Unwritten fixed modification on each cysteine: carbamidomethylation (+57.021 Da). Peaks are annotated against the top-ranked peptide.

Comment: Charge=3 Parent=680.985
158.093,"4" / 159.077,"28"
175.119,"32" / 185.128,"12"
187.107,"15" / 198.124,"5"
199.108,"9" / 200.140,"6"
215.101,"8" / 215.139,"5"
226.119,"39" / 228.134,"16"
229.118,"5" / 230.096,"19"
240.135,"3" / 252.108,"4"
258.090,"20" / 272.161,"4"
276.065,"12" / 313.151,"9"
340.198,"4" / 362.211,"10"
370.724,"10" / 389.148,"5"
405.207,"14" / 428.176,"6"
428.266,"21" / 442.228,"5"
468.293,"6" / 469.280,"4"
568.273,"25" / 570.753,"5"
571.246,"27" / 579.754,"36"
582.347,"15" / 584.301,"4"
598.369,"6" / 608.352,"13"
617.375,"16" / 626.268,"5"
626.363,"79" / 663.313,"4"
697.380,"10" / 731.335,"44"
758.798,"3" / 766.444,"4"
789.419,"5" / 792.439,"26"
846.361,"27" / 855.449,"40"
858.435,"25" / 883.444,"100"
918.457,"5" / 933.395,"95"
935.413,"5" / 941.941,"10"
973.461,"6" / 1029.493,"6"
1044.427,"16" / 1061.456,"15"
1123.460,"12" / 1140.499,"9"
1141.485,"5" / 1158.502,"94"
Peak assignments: 158.093 is y1-NH3; 159.077 is b2; 175.119 is y1; 185.128 is internal AI; 198.124 is internal PQ-CO; 199.108 is internal PT; 226.119 is internal PQ; 230.096 is internal PC-CO; 258.090 is internal PC; 272.161 is b3; 313.151 is internal PQS; 362.211 is b7++; 405.207 is y3; 428.176 is internal PQSD; 428.266 is b4; 442.228 is b8++; 468.293 is internal IRPT; 568.273 is y4; 570.753 is y9-H2O++; 571.246 is y9-NH3++; 579.754 is y9++; 598.369 is a6; 608.352 is b6-H2O; 626.363 is b6; 731.335 is y5; 846.361 is y6; 855.449 is a8; 883.444 is b8; 933.395 is y7; 941.941 is y15++; 1044.427 is y8-NH3; 1061.456 is y8; 1140.499 is y9-H2O; 1141.485 is y9-NH3; 1158.502 is y9
Top hit: SAIRPTPCPQSDYYTER [secure]
Intensity explained: 78%
Backbone bonds with an ion: 13 of 16
Neutral mass: 2039.933 Da
Order not shown by the fragments: S1-A2, P5-T6, T15-E16

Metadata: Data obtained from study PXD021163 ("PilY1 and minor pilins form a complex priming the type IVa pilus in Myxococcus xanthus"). Organism(s): Myxococcus xanthus DK 1622. Conditions of this sample: strain: DK1622 derivative. The peptides result from digestion with trypsin. Acquisition instrument: Q Exactive.